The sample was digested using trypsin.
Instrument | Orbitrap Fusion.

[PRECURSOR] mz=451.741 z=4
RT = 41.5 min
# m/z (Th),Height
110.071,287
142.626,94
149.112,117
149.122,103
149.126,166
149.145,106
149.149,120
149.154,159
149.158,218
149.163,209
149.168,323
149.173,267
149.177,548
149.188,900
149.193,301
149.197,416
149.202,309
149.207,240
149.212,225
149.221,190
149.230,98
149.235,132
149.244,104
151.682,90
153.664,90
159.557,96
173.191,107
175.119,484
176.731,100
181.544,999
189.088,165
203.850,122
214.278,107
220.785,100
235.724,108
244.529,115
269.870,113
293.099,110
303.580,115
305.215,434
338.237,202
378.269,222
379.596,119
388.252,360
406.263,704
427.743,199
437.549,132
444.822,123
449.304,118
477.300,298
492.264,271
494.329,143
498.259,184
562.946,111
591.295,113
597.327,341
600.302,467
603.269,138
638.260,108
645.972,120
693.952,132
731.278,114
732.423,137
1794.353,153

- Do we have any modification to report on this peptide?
  Yes. To report: a TMTpro tag on the N-terminus.

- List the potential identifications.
  1) (+304.21)-TAQSEETRVWHR 99%

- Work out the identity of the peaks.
  110.07 (imm(H)), 175.12 (y1), 305.22 (intact tag), 378.27 (a1), 406.26 (b1), 427.74 (y6 2+), 449.30 (a2), 477.30 (b2), 492.26 (y7 2+), 498.26 (y3), 591.30 (y9-H2O 2+), 597.33 (y4), 600.30 (y9 2+)

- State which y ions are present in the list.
  y1, y3, y4, y6, y7 and y9.